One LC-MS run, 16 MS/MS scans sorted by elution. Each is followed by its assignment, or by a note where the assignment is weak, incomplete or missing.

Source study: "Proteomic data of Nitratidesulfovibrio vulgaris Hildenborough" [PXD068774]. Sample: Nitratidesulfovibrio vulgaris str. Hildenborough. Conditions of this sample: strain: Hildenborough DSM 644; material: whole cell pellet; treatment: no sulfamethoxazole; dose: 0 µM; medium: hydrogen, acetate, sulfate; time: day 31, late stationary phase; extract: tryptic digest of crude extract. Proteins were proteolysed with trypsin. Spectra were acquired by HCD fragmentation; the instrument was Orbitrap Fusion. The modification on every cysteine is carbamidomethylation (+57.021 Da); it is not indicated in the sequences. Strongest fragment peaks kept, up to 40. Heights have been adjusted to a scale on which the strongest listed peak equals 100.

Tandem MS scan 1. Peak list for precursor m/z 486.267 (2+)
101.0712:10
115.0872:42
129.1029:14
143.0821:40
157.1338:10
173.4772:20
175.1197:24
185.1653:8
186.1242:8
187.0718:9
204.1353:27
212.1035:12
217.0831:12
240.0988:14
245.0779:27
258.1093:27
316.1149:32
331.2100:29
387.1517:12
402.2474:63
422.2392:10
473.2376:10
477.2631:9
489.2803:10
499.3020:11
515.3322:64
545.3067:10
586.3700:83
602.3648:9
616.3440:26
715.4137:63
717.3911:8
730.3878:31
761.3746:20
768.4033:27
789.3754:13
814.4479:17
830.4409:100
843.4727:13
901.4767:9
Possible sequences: {"GAITRPGDGK": "very likely"}
Backbone bonds with an ion: 4 of 9; Order taken from the database: G1-A2, T4-R5, P6-D8, G9-K10
Ion assignments: a2+ = 101.0712, y1-H2O+ = 129.1029, y2-H2O+ = 186.1242, y2+ = 204.1353, y8++ = 422.2392, y5+ = 473.2376, p-H2O++ = 477.2631, b5+ = 499.3020, y7+ = 730.3878, b8+ = 768.4033, y8+ = 843.4727
Probable second peptide in the scan: AADEALAGVR [z=2] - b2+ = 143.0821, y1+ = 175.1197, b3+ = 258.1093, y3+ = 331.2100, b4+ = 387.1517, y4+ = 402.2474, y5+ = 515.3322, y6+ = 586.3700, y7+ = 715.4137, y8+ = 830.4409, y9+ = 901.4767

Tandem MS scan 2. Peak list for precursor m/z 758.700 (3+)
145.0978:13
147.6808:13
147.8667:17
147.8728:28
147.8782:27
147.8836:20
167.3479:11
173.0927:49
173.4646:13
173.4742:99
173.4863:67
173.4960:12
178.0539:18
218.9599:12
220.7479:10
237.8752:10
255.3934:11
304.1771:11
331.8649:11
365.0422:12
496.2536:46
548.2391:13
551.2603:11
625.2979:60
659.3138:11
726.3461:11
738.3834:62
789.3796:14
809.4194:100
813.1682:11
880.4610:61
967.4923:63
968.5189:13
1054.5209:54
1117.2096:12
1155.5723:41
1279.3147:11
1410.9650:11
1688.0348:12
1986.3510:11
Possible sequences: {"TASSSNAAVASATTSSAALEGTYR": "very likely"}
Backbone bonds with an ion: 11 of 23; Order taken from the database: T1-A2, S3-N6, A7-V9, A10-T13, G21-R24
Ion assignments: a2+ = 145.0978, b2+ = 173.0927, y4+ = 496.2536, b6+ = 548.2391, y5+ = 625.2979, y6+ = 738.3834, b9+ = 789.3796, y7+ = 809.4194, y8+ = 880.4610, y9+ = 967.4923, y10+ = 1054.5209, y11+ = 1155.5723

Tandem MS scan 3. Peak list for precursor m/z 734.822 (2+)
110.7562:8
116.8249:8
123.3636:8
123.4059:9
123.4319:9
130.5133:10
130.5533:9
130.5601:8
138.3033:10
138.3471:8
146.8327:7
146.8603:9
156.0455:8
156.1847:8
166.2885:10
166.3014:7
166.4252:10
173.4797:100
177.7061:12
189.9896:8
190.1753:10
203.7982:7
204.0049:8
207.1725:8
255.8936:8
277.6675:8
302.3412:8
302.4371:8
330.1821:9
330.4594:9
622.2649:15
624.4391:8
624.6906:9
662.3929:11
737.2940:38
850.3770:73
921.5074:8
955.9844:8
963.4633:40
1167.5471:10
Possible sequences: {"DADGFIIDCEGTR": "very likely"}
Backbone bonds with an ion: 5 of 12; Order taken from the database: D1-D3, G4-F5, C9-R13
Ion assignments: y5+ = 622.2649, y6+ = 737.2940, y7+ = 850.3770, y8+ = 963.4633, y10+ = 1167.5471

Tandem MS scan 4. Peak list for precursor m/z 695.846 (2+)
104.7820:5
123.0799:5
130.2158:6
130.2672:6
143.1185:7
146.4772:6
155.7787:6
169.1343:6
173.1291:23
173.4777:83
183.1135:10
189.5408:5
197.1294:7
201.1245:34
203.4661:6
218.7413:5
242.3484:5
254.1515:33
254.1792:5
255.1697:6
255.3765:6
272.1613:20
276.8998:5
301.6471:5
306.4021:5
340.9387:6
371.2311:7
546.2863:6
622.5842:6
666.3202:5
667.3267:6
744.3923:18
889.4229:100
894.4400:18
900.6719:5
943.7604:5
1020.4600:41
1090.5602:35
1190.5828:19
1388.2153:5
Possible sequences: {"VTAVMPYYGYAR": "very likely"}
Backbone bonds with an ion: 4 of 11; Order taken from the database: V1-T2, P6-R12
Ion assignments: a2+ = 173.1291, b2-H2O+ = 183.1135, b2+ = 201.1245, b3-H2O+ = 254.1515, b3+ = 272.1613, b4+ = 371.2311, y7+ = 889.4229, y8+ = 1020.4600, y10+ = 1190.5828

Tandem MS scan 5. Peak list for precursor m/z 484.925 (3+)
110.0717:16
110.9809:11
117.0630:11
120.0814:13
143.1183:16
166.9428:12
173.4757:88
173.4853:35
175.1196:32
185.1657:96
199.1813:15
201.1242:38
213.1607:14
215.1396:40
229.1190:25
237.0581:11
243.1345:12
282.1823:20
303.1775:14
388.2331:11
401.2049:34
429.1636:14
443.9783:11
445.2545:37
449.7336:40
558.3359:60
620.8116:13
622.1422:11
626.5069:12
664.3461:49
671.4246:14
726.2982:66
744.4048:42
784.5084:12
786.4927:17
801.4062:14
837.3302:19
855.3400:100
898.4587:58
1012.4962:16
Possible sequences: {"LVEVNPHFEAAAR": "near certain"}
Backbone bonds with an ion: 7 of 12; Order taken from the database: L1-V2, E3-V4, F8-E9
Ion assignments: imm. H = 110.0717, imm. F = 120.0814, y1+ = 175.1196, a2+ = 185.1657, b2+ = 213.1607, y4+ = 388.2331, y7++ = 401.2049, y8++ = 449.7336, y11++ = 620.8116, y6+ = 664.3461, y7+ = 801.4062, y8+ = 898.4587, y9+ = 1012.4962
Probable second peptide in the scan: VSLILAAAGR [z=2] - y3+ = 303.1775, y5+ = 445.2545, y6+ = 558.3359, y7+ = 671.4246, y8+ = 784.5084

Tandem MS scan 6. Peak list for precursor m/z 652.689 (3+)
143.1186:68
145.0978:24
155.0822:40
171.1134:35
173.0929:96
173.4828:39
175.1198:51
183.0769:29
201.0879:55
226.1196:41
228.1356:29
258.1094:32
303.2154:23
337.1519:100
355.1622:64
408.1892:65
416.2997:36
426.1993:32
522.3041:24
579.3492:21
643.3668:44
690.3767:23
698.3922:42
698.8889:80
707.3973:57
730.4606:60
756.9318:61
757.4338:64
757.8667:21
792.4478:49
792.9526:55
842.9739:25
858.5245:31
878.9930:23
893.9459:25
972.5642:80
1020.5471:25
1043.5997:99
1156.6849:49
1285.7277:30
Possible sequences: {"EAATAVQELANQSQVLKR": "near certain"}
Backbone bonds with an ion: 14 of 17; Order taken from the database: E1-A2, S13-V15
Ion assignments: int. AV-CO = 143.1186, int. AV = 171.1134, a2+ = 173.0929, y1+ = 175.1198, b2-H2O+ = 183.0769, b2+ = 201.0879, int. VQ = 228.1356, int. QE = 258.1094, y2+ = 303.2154, b4-H2O+ = 355.1622, y3+ = 416.2997, b5-H2O+ = 426.1993, y9++ = 522.3041, y11++ = 643.3668, y12-H2O++ = 698.3922, y12-NH3++ = 698.8889, y12++ = 707.3973, y6+ = 730.4606, y13++ = 756.9318, y13++ iso1 = 757.4338, y14++ = 792.4478, y14++ iso1 = 792.9526, y15++ = 842.9739, y7+ = 858.5245, y8+ = 972.5642, y9+ = 1043.5997, y10+ = 1156.6849, y11+ = 1285.7277

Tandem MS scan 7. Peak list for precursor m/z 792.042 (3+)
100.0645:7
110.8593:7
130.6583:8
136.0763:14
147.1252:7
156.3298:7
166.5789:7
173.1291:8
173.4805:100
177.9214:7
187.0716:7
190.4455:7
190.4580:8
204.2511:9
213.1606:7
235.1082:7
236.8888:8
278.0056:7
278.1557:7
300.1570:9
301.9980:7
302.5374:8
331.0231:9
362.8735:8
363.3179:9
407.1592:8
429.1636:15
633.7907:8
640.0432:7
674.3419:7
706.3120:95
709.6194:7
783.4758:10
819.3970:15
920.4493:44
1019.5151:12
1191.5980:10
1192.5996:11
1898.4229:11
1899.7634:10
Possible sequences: {"YAGDYVGEQTVTAVTLPSEDMK": "very likely"}
Backbone bonds with an ion: 8 of 21; Order taken from the database: Y1-A2, G3-D4, Y5-V11, T12-A13, P17-D20, M21-K22
Ion assignments: imm. Y = 136.0763, b2+ = 235.1082, y2+ = 278.1557, b4+ = 407.1592, int. PSED = 429.1636, y6+ = 706.3120, y7+ = 819.3970, y8+ = 920.4493, y9+ = 1019.5151, y11+ = 1191.5980, y11+ iso1 = 1192.5996

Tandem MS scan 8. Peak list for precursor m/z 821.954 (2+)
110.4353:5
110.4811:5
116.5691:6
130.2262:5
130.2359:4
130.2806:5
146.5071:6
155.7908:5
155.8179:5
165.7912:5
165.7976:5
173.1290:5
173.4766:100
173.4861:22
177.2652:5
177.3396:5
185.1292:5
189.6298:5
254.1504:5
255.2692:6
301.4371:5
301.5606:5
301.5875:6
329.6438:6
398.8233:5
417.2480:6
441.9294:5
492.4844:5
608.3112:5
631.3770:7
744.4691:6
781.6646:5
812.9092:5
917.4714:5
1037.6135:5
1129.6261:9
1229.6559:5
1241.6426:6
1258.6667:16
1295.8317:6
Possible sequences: {"LASLEEQQLTLLER": "very likely"}
Backbone bonds with an ion: 6 of 13; Order taken from the database: L1-A2, S3-L4, E6-Q8, T10-L11, L12-R14
Ion assignments: b2+ = 185.1292, b3-H2O+ = 254.1504, y3+ = 417.2480, y5+ = 631.3770, y6+ = 744.4691, y9+ = 1129.6261, y10-NH3+ = 1241.6426, y10+ = 1258.6667

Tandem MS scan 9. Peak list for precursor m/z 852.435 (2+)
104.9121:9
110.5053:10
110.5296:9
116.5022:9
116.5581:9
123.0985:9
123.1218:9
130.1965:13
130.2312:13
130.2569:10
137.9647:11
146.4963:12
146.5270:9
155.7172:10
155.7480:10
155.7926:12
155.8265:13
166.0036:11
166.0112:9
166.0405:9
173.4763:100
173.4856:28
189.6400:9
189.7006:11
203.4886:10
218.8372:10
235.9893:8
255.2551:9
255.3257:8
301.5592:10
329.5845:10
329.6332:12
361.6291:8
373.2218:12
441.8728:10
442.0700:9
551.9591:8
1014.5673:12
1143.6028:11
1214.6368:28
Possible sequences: {"M(+15.99)ASAIAEGLESVGVPTR": "very likely"}
Backbone bonds with an ion: 4 of 16; Order taken from the database: M1-I5, G8-V14, P15-R17
Ion assignments: y3+ = 373.2218, y10+ = 1014.5673, y11+ = 1143.6028, y12+ = 1214.6368

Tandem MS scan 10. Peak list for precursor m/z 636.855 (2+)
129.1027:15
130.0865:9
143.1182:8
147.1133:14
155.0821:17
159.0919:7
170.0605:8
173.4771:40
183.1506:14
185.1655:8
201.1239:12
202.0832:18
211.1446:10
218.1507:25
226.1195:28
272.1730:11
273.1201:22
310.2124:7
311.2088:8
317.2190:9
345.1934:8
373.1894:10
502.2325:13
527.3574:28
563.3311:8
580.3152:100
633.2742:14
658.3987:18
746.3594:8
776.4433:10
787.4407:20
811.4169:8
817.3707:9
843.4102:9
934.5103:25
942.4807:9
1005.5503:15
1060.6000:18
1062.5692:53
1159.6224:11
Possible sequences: {"IPGAFEMPLVAK": "near certain"}
Backbone bonds with an ion: 11 of 11; Order taken from the database: none
Ion assignments: y1-H2O+ = 129.1027, y1-NH3+ = 130.0865, y1+ = 147.1133, int. PG = 155.0821, a2+ = 183.1506, y2-NH3+ = 201.1239, b2+ = 211.1446, y2+ = 218.1507, int. PGA = 226.1195, int. PLV = 310.2124, y3+ = 317.2190, int. PGAF = 373.1894, int. PGAFE = 502.2325, y5+ = 527.3574, y11++ = 580.3152, int. PGAFEM = 633.2742, y6+ = 658.3987, b7+ = 746.3594, y7+ = 787.4407, b8+ = 843.4102, y8+ = 934.5103, y9+ = 1005.5503, y10+ = 1062.5692, y11+ = 1159.6224

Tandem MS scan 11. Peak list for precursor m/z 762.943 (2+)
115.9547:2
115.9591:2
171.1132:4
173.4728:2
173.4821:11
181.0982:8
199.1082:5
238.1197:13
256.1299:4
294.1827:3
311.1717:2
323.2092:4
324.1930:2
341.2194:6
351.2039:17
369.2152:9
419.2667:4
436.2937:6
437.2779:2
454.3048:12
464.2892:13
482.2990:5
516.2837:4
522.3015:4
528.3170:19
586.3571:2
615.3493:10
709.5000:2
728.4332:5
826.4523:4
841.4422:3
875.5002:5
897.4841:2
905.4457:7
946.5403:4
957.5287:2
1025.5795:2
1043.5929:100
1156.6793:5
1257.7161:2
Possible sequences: {"LGPTLPAFLSPNVAK": "near certain"}
Backbone bonds with an ion: 9 of 14; Order taken from the database: L1-G2, P11-K15
Ion assignments: b2+ = 171.1132, int. PT-H2O = 181.0982, int. PT = 199.1082, int. GPT-H2O = 238.1197, int. GPT = 256.1299, int. PNV = 311.1717, a4+ = 341.2194, b4-H2O+ = 351.2039, b4+ = 369.2152, a5+ = 454.3048, b5-H2O+ = 464.2892, b5+ = 482.2990, int. PAFLS = 516.2837, y10++ = 522.3015, y5+ = 528.3170, y6+ = 615.3493, y7+ = 728.4332, y8+ = 875.5002, y9+ = 946.5403, y10-H2O+ = 1025.5795, y10+ = 1043.5929, y11+ = 1156.6793, y12+ = 1257.7161

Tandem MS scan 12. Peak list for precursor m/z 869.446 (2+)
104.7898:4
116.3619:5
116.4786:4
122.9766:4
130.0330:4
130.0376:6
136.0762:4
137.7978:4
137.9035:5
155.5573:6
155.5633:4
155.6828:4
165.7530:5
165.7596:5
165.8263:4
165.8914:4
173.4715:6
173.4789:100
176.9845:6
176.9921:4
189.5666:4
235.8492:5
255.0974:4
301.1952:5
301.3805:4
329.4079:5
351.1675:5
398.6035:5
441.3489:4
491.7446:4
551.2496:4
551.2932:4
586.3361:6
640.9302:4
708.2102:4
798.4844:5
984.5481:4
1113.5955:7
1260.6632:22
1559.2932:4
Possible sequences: {"GTGYVFEDAIVGGSIPR": "very likely"}
Backbone bonds with an ion: 5 of 16; Order taken from the database: G1-V5, D8-A9, I10-V11, G12-R17
Ion assignments: imm. Y = 136.0762, y6+ = 586.3361, y8+ = 798.4844, y10+ = 984.5481, y11+ = 1113.5955, y12+ = 1260.6632

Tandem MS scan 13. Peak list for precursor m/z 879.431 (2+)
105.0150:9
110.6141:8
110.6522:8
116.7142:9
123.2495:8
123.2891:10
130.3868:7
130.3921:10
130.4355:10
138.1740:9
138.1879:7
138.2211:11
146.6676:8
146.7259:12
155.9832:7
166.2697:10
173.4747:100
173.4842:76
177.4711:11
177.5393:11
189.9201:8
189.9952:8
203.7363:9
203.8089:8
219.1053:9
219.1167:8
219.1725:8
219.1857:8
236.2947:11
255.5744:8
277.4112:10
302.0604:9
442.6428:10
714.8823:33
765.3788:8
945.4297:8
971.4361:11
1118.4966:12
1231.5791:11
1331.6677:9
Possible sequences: {"GVGDVVLFTAQDYSMR": "toss-up"}
Ion assignments: y8+ = 971.4361, y9+ = 1118.4966, y10+ = 1231.5791

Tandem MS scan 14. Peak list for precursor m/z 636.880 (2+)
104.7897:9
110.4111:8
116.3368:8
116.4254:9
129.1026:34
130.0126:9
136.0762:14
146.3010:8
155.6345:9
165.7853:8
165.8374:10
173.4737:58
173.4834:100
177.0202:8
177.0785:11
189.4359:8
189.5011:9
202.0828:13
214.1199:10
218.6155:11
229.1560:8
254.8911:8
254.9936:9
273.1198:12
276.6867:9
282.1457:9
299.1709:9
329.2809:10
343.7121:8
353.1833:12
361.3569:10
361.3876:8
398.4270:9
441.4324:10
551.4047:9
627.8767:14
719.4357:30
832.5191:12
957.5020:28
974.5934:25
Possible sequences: {"QGLAALTASVLTK": "very likely"}
Backbone bonds with an ion: 3 of 12; Order taken from the database: Q1-L3, T7-K13
Ion assignments: y1-H2O+ = 129.1026, b3-NH3+ = 282.1457, b3+ = 299.1709, b4-NH3+ = 353.1833, p-H2O++ = 627.8767, y7+ = 719.4357, y8+ = 832.5191, y10+ = 974.5934

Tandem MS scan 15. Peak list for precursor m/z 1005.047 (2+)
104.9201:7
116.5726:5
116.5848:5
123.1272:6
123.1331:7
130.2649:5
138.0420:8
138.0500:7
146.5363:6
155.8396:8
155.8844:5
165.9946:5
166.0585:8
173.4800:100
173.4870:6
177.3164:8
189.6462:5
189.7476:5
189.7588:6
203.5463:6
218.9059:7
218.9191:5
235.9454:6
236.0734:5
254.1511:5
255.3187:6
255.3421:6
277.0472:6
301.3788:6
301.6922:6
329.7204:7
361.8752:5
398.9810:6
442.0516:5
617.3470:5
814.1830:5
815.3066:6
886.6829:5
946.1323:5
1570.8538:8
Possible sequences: {"VPGVSPGMEQLVVVNALGSR": "toss-up"}
Ion assignments: b3+ = 254.1511, y6+ = 617.3470

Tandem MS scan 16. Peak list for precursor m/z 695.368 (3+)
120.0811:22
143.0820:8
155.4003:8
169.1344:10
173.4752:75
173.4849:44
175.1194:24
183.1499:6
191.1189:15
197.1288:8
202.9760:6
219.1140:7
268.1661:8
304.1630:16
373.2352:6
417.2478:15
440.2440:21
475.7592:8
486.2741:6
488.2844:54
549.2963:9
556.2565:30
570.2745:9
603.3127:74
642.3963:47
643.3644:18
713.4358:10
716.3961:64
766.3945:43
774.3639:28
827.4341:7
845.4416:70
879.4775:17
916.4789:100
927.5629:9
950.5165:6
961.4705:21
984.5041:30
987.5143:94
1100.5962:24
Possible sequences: {"FAPVACAGPLLAAELDALER": "near certain"}
Backbone bonds with an ion: 13 of 19; Order taken from the database: F1-A2, P3-A5, C6-G8, P9-L10
Ion assignments: imm. F = 120.0811, int. AA = 143.0820, int. PV-CO = 169.1344, y1+ = 175.1194, a2+ = 191.1189, int. PV = 197.1288, b2+ = 219.1140, int. APV = 268.1661, y2+ = 304.1630, y3+ = 417.2478, b5+ = 486.2741, y4+ = 488.2844, int. PVACAG = 556.2565, y5+ = 603.3127, y6+ = 716.3961, b8+ = 774.3639, y7-H2O+ = 827.4341, y7+ = 845.4416, y8+ = 916.4789, b10+ = 984.5041, y9+ = 987.5143, y10+ = 1100.5962